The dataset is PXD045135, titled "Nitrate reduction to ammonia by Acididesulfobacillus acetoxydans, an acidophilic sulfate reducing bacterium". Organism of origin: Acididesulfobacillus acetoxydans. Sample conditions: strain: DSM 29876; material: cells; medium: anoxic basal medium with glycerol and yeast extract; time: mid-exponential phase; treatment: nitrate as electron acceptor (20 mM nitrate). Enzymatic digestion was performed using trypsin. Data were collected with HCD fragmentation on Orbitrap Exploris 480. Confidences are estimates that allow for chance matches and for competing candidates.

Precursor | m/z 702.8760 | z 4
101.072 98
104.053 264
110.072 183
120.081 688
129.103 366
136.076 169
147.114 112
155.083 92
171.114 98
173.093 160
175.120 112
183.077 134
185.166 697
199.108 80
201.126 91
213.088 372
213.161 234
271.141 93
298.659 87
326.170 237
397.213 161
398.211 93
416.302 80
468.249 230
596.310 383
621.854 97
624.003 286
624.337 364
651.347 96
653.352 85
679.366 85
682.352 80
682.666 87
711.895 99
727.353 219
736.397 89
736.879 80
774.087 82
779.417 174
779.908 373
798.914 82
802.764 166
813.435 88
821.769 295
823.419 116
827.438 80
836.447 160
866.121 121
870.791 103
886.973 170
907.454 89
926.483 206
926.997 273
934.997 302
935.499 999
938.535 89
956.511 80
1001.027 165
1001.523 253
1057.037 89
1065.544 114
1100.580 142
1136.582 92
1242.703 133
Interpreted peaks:
  147.114 y1
  416.302 y3
  1242.703 y10
  621.854 y10(2+)
  679.366 y11(2+)
  736.397 y12(2+)
  779.908 y13(2+)
  836.447 y14(2+)
  886.973 y15(2+)
  935.499 y16(2+)
  624.003 y16(3+)
  1001.027 y17(2+)
  1100.580 y19(2+)
  866.121 y23(3+)
  213.161 b2
  926.997 b18(2+)
  129.103 y1-H2O
  938.535 y7-H2O
  827.438 y14-H2O(2+)
  926.483 y16-H2O(2+)
  185.166 a2
  171.114 internal-PT-CO
  199.108 internal-PT
  201.126 internal-IS
  213.088 internal-PD
  271.141 internal-AAQ
  397.213 internal-PDLA
  468.249 internal-PDLAA
  596.310 internal-PDLAAQ
  101.072 imm(Q)
  104.053 imm(M)
  120.081 imm(F)
  136.076 imm(Y)
  624.337 y16(3+) iso1
  1001.523 y17(2+) iso1
Suggested sequence: VIPDLAAQMPTISNN(+0.98)GKTYTFELRK (prob. 0.90)
Chemical formula: C125H202N32O39S
Precursor mass error: +7.9 ppm
Bond coverage: 13 of 24
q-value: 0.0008
Organism: Acididesulfobacillus acetoxydans
Precursor neutral mass: 2807.475 Da